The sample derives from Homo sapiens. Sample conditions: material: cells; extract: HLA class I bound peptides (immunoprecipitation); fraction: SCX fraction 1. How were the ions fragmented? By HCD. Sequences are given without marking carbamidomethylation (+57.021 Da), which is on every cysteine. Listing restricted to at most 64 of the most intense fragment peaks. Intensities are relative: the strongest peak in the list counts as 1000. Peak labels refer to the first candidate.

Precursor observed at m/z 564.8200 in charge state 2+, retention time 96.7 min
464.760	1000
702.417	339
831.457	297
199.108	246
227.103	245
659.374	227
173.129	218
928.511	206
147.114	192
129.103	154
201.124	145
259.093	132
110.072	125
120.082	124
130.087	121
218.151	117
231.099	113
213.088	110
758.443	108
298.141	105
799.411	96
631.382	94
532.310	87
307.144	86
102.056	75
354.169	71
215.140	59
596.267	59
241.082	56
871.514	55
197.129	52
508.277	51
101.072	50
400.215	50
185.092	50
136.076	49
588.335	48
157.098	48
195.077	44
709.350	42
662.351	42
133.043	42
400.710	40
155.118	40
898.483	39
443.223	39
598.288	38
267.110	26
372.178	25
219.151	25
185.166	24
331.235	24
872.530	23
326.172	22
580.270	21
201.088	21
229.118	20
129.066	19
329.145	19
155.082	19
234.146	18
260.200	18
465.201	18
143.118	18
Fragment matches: 129.103 -> y1-H2O | 130.087 -> y1-NH3 | 147.114 -> y1 | 157.098 -> internal SP-CO | 173.129 -> a2 | 185.092 -> internal SP | 199.108 -> internal PQ(deam)-CO | 201.088 -> internal Q(deam)A | 201.124 -> b2 | 218.151 -> y2 | 227.103 -> internal PQ(deam) | 298.141 -> internal PQ(deam)A | 331.235 -> y3 | 464.760 -> y9++ | 508.277 -> y10++ | 532.310 -> y5 | 598.288 -> internal PQ(deam)AVNS | 631.382 -> y6 | 702.417 -> y7 | 831.457 -> y8 | 928.511 -> y9
Call: LSPQ(deam)AVNSIAK (0.99)
Molecular formula: C49H85N13O17
Monoisotopic mass: 1127.6186 Da
Precursor error: +6.0 ppm
Explained intensity: 61%
Protein match: Sorcin (SRI, P30626)
Measured neutral mass: 1127.625 Da
Residues the ladder does not order: N7-S8